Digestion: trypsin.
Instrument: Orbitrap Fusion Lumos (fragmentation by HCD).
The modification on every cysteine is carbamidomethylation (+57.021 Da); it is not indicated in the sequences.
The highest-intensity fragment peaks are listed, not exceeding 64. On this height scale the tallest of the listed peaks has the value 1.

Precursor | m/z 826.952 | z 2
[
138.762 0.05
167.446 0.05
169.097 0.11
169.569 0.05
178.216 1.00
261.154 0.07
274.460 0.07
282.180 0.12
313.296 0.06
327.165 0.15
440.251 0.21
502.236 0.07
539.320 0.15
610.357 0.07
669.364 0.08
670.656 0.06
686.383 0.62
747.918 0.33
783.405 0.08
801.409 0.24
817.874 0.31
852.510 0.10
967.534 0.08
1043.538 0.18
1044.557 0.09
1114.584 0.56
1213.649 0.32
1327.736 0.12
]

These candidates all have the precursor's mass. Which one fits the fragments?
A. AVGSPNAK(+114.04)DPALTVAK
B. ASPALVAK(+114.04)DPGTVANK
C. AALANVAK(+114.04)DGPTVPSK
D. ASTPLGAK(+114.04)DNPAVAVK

(B)
Match counts for b and y ions: 0 for A, 11 for B, 0 for C and 1 for D.

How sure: 0.99
Peak assignments: 261.154 [y2+] | 686.383 [y7+] | 801.409 [y8+] | 1043.538 [y9+] | 1114.584 [y10+] | 1213.649 [y11+] | 747.918 [y14++] | 327.165 [b4+] | 440.251 [b5+] | 539.320 [b6+] | 610.357 [b7+] | 669.364 [y7-NH3+] | 783.405 [y8-H2O+] | 169.097 [internal PA] | 282.180 [internal PAL]